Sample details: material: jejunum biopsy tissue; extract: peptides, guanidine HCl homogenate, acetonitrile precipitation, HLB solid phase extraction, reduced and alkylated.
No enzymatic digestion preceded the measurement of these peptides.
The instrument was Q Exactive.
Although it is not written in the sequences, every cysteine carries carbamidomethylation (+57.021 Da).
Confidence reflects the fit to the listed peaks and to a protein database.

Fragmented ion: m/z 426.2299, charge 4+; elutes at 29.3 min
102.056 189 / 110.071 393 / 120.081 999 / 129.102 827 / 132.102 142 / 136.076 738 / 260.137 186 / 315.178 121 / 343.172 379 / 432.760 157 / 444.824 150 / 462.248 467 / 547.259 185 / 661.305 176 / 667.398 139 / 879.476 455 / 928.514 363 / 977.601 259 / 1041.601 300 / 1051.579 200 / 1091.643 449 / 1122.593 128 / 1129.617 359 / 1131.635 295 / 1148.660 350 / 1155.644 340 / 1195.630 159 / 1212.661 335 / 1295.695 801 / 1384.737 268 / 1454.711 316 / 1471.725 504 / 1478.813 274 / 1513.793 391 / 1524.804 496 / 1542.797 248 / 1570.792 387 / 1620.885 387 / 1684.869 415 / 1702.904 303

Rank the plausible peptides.
  GREFGNLTRM[+15.9949]RHVI	98%

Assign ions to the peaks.
* 102.056 = immonium E
* 110.071 = immonium H
* 120.081 = immonium F
* 132.102 = y(1)
* 315.178 = a(3)
* 343.172 = b(3)
* 547.259 = b(5)
* 661.305 = b(6)
* 928.514 = y(7)
* 977.601 = y(8)-CH4SO
* 1041.601 = y(8)
* 1091.643 = y(9)-CH4SO
* 1148.660 = y(10)-CH4SO
* 1155.644 = y(9)
* 1195.630 = y(10)-NH3
* 1212.661 = y(10)
* 1454.711 = b(12)-NH3
* 1471.725 = b(12)
* 1542.797 = a(13)
* 1570.792 = b(13)

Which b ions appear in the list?
b3, b5, b6, b12 and b13.